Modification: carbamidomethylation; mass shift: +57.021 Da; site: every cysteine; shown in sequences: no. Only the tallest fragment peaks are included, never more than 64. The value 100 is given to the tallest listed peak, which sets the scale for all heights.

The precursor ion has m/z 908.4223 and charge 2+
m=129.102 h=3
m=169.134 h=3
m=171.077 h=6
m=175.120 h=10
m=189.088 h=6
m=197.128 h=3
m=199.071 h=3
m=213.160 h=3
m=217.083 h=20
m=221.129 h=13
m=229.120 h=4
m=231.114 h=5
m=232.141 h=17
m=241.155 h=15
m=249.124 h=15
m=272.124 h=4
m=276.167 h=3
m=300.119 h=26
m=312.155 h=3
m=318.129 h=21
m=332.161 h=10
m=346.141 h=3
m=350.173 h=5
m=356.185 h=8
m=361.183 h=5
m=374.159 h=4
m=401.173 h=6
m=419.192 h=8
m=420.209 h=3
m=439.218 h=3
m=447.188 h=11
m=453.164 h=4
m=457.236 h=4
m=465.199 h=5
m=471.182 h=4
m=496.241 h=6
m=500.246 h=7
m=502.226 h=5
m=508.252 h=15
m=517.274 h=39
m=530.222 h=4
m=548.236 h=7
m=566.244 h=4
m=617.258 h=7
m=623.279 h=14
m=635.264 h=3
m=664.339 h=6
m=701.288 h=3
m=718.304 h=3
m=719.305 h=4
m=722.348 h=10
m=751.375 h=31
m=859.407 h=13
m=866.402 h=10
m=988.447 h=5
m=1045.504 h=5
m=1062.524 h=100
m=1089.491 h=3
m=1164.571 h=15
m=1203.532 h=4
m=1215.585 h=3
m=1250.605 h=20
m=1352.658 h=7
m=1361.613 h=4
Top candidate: TDTFTSTPVDSFPGSTR
Assignment confidence: confident, 99%
Modifications: none | Chemical formula: C78H118N20O30 | Calculated mass: 1814.8323 Da | Mass error: -1.2 ppm | Share of listed intensity explained: 63% | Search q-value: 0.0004 | Source protein: RNA polymerase II degradation factor 1 (SMACR_00817, A0A8S9A1L1) | Position in protein: 122-138 | Organism: Sordaria macrospora | Order not fixed by the main ion series: T1-D2, S6-T7, P8-V9, P13-S15
Ions assigned:
- 169.134: int. PV-CO
- 175.120: y1
- 189.088: a2
- 197.128: int. PV
- 199.071: b2-H2O
- 217.083: b2
- 221.129: int. TF-CO
- 231.114: int. TF-H2O
- 249.124: int. TF
- 276.167: y2
- 300.119: b3-H2O
- 312.155: int. PVD
- 318.129: b3
- 332.161: int. SFP
- 350.173: int. TFT
- 447.188: b4-H2O
- 465.199: b4
- 500.246: y5-NH3
- 517.274: y5
- 548.236: b5-H2O
- 566.244: b5
- 635.264: b6-H2O
- 664.339: y6
- 751.375: y7
- 866.402: y8
- 1045.504: y10-NH3
- 1062.524: y10
- 1250.605: y12

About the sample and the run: Species sampled: Sordaria macrospora. Proximity labeling (BioID) with a smaller miniTurboID biotin ligase was tested in the filamentous fungus Sordaria macrospora, using the STRIPAK interactor SCI1 as bait. Strains expressing SCI1-TurboID, SCI1-miniTurboID (complementing a sci1 deletion) or free TurboID (control) were grown in three biological replicates, and biotinylated proteins were enriched and identified by label-free LC-MS. Conditions of this sample: material: mycelium, biotin affinity-enriched proteins; medium: Biomalt maize medium. The peptides come from proteins digested with trypsin. Measured on Q Exactive HF. Fragment m/z values are singly charged equivalents where a charge could be assigned, and as recorded otherwise.